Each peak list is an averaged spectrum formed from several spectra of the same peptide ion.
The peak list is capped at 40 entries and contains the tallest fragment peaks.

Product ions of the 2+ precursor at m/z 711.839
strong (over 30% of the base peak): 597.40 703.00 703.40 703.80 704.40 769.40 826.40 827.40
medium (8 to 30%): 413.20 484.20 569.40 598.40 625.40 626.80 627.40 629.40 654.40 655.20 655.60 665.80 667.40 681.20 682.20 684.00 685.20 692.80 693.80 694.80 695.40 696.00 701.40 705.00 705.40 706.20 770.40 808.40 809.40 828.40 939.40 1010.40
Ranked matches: {"AVLEALGSC[Carbamidomethyl]M[Oxidation]NNK": "99%"}
Modifications: carbamidomethylation on C9 and oxidation on M10; Calculated mass: 1421.6643 Da; Backbone bonds with an ion: 6 of 12; Order not shown by the fragments: A1-V2, L3-E4, C9-K13
Fragment ions: b4 at 413.20, b5 at 484.20, b6 at 597.40, b6 isotope at 598.40, y11^2+ at 626.80, b7 at 654.40, y5 at 682.20, prec-18^2+ at 703.00, y6 at 769.40, y6 isotope at 770.40, y7 at 826.40, y7 isotope at 827.40, y8 at 939.40, y9 at 1010.40

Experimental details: The sample was obtained from Danio rerio. Which fragmentation method? CID. Expect fragment mass errors of up to 0.5 m/z.